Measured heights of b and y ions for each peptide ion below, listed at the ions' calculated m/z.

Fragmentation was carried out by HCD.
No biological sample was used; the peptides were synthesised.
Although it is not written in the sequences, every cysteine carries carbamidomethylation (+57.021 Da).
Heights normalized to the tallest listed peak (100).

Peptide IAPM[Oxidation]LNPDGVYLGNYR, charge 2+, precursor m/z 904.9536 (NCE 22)
429.217:2.0 [b4]
509.247:3.0 [y4]
542.301:3.0 [b5]
622.331:2.0 [y5]
656.344:8.0 [b6]
785.394:4.0 [y6]
812.893:100.0 [y14²⁺]
848.412:4.0 [y15²⁺]
941.484:3.0 [y8]
1024.513:1.0 [b10]
1153.564:19.0 [y10]
1267.607:5.0 [y11]
1380.691:2.0 [y12]

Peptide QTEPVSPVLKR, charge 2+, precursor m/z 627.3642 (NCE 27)
175.119:11.0 [y1]
230.114:24.0 [b2]
303.214:4.0 [y2]
350.229:2.0 [y6²⁺]
359.156:19.0 [b3]
416.298:4.0 [y3]
448.290:38.0 [y8²⁺]
512.811:9.0 [y9²⁺]
555.277:2.0 [b5]
563.335:5.0 [y10²⁺]
612.419:26.0 [y5]
642.309:2.0 [b6]
699.451:37.0 [y6]
798.520:8.0 [y7]
895.572:100.0 [y8]
1024.615:25.0 [y9]
1125.663:2.0 [y10]

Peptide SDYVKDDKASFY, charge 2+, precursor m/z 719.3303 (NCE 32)
182.081:19.0 [y1]
203.066:25.0 [b2]
329.150:32.0 [y2]
366.130:100.0 [b3]
412.177:6.0 [b7²⁺]
465.198:12.0 [b4]
487.235:21.0 [y8²⁺]
511.743:6.0 [b9²⁺]
536.769:8.0 [y9²⁺]
555.259:13.0 [b10²⁺]
618.301:25.0 [y10²⁺]
628.793:9.0 [b11²⁺]
675.814:5.0 [y11²⁺]
708.320:10.0 [b6]
730.341:9.0 [y6]
823.347:14.0 [b7]
845.368:25.0 [y7]
951.442:10.0 [b8]
973.463:62.0 [y8]
1022.479:16.0 [b9]
1072.531:17.0 [y9]
1109.511:10.0 [b10]
1235.594:3.0 [y10]

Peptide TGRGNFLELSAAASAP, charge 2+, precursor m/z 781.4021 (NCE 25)
159.076:2.0 [b2]
187.108:100.0 [y2]
345.177:2.0 [y4]
416.214:2.0 [y5]
438.222:2.0 [b8²⁺]
486.242:1.0 [b5]
494.764:6.0 [b9²⁺]
538.280:9.0 [b10²⁺]
573.799:13.0 [b11²⁺]
609.317:13.0 [b12²⁺]
633.310:2.0 [b6]
687.367:3.0 [y8]
688.352:6.0 [b14²⁺]
746.394:5.0 [b7]
875.437:10.0 [b8]
988.521:7.0 [b9]
1075.553:4.0 [b10]
1076.562:2.0 [y11]
1146.590:7.0 [b11]
1217.627:7.0 [b12]
1375.696:45.0 [b14]